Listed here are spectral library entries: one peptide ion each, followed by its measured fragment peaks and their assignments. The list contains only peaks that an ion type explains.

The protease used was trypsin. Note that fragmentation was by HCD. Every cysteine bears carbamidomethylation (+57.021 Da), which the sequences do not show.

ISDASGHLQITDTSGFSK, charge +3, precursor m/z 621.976
120.081: 18 immonium F
129.103: 36 y1-H2O
130.087: 17 y1-NH3
147.113: 29 y1
159.077: 7 internal AS
173.128: 44 a2
201.123: 37 b2
234.145: 19 y2
242.150: 18 internal LQ
438.233: 7 y4
626.313: 19 y6
668.303: 14 b7
695.857: 5 y13++
739.359: 7 y14++
741.340: 17 y7
774.882: 18 y15++
832.403: 52 y16++
842.392: 30 y8
866.901: 12 y17-H2O++
875.914: 100 y17++
909.446: 16 b9
955.475: 22 y9
1066.522: 6 y10-NH3
1083.535: 26 y10
1196.620: 44 y11
ID confidence: 0.99

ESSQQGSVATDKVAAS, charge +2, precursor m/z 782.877
177.087: 45 y2
199.071: 28 b2-H2O
217.081: 25 b2
226.118: 30 internal GSV-H2O
230.113: 25 y3-H2O
244.128: 32 internal GSV
285.118: 26 internal SSQ-H2O
286.102: 29 b3-H2O
303.130: 38 internal SSQ
345.175: 28 internal TDK
414.163: 61 b4-H2O
416.212: 28 internal ATDK
431.185: 29 internal SSQQ
432.172: 22 b4
542.220: 50 b5-H2O
560.228: 30 b5
590.311: 27 y6
599.239: 47 b6-H2O
622.311: 21 y13-H2O++
659.319: 23 b13++
691.362: 72 y7
762.398: 94 y8
785.334: 28 b8-H2O
856.372: 26 b9-H2O
861.474: 38 y9
948.486: 28 y10
1005.521: 100 y11
1116.540: 29 y12-NH3
1133.589: 38 y12
1299.609: 25 b13-H2O
1317.608: 22 b13
ID confidence: 0.99

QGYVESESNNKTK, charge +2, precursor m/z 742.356
129.102: 59 y1-H2O
136.076: 18 immonium Y
147.113: 10 y1
168.076: 4 b2-H2O
186.088: 12 b2
248.159: 7 y2
332.124: 11 b3-NH3
349.150: 27 b3
430.210: 4 b4-H2O
431.192: 11 b4-NH3
518.751: 6 y9++
568.281: 7 y10++
660.299: 8 b12-H2O++
669.304: 11 b12++
691.371: 12 y6
733.350: 92 precursor-H2O++
733.844: 100 precursor-NH3++
820.413: 11 y7
907.445: 35 y8
1018.485: 10 y9-H2O
1019.469: 4 y9-NH3
1036.490: 39 y9
1135.555: 25 y10
1298.627: 7 y11
1337.593: 4 b12
ID confidence: 0.99